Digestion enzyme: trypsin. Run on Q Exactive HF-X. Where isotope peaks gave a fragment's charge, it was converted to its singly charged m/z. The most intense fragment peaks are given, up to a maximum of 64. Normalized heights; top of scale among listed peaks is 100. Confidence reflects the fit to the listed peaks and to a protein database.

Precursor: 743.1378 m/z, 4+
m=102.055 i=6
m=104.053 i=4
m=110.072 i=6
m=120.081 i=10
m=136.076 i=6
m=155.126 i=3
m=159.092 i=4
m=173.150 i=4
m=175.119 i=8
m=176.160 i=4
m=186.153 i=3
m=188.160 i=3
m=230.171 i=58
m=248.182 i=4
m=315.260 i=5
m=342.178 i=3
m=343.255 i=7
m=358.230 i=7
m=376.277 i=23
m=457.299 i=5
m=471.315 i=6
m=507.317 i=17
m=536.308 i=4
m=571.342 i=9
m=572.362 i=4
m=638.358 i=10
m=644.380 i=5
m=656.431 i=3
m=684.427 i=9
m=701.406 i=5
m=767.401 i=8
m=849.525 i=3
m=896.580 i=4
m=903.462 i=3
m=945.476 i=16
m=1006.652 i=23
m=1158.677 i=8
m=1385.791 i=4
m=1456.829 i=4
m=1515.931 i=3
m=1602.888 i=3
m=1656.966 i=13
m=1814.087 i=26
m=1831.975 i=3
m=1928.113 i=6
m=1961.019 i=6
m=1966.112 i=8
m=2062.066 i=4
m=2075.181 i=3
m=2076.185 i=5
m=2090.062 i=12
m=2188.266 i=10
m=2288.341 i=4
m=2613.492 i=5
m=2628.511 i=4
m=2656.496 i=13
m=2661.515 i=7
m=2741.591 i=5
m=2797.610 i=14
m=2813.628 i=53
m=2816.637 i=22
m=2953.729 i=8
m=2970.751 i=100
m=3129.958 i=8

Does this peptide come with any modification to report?
Yes, it has a TMT 6/10/11-plex tag on the N-terminus, a TMT 6/10/11-plex tag on K10 and a TMT 6/10/11-plex tag on K19.

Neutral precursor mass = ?
A neutral mass of 2968.522 Da follows from (m/z − 1.00728) × 4.

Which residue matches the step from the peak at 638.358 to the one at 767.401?
The gap equals 129.043 and corresponds to glutamate (E), which has a residue mass of 129.043.

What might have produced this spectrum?
[TMT6plex]-QITEEDLEGK[TMT6plex]TEEEIEMMK[TMT6plex]
Estimated confidence: 0.99

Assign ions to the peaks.
230.171 = tag ion | 376.277 = y1+ | 507.317 = y2+ | 945.476 = b6+ | 2090.062 = b14+ | 638.358 = y3+ | 767.401 = y4+ | 358.230 = b1+ | 471.315 = b2+ | 102.055 = immonium E | 1961.019 = b13+ | 701.406 = b4+ | 2062.066 = a14+ | 104.053 = immonium M | 572.362 = b3+ | 1831.975 = b12+

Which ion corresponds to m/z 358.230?
The peak at m/z 358.230 is the ion b1+, which here means the first residue (Q), charge 1+.

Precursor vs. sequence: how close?
Error -0.3 ppm vs. calculated m/z 743.1380.

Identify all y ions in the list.
y1, y2, y3 and y4.